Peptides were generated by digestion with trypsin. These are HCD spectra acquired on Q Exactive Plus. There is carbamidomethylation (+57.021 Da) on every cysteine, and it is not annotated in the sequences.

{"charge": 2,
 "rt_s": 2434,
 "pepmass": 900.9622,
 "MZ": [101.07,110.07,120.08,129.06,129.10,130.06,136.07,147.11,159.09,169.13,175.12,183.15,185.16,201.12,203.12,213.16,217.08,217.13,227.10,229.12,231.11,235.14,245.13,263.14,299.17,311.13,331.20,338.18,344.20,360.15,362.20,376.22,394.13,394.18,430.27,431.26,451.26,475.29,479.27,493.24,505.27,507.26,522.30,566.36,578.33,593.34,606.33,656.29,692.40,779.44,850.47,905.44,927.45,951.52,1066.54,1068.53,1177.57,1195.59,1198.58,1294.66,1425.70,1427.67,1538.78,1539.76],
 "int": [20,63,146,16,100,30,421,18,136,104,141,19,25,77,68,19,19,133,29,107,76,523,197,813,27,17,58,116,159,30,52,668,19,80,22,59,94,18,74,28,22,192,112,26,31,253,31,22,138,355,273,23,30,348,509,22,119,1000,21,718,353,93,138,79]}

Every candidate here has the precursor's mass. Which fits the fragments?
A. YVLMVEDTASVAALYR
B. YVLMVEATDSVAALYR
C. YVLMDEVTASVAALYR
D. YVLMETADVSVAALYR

Pick A, YVLMVEDTASVAALYR.

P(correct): 0.99
Annotation:
| m/z | ion |
|---|---|
| 136.07 | Imm-Y |
| 175.12 | y1+ |
| 185.16 | internal VL-CO |
| 201.12 | internal VE-CO |
| 203.12 | internal MV-CO |
| 213.16 | internal VL |
| 217.08 | internal DT |
| 229.12 | internal VE |
| 231.11 | internal MV |
| 235.14 | a2+ |
| 245.13 | b2-H2O+ |
| 263.14 | b2+ |
| 338.18 | y2+ |
| 344.20 | internal VLM |
| 360.15 | internal MVE |
| 376.22 | b3+ |
| 451.26 | y3+ |
| 479.27 | a4+ |
| 507.26 | b4+ |
| 522.30 | y4+ |
| 578.33 | a5+ |
| 593.34 | y5+ |
| 606.33 | b5+ |
| 692.40 | y6+ |
| 779.44 | y7+ |
| 850.47 | y8+ |
| 951.52 | y9+ |
| 1066.54 | y10+ |
| 1177.57 | y11-H2O+ |
| 1195.59 | y11+ |
| 1294.66 | y12+ |
| 1425.70 | y13+ |
| 1538.78 | y14+ |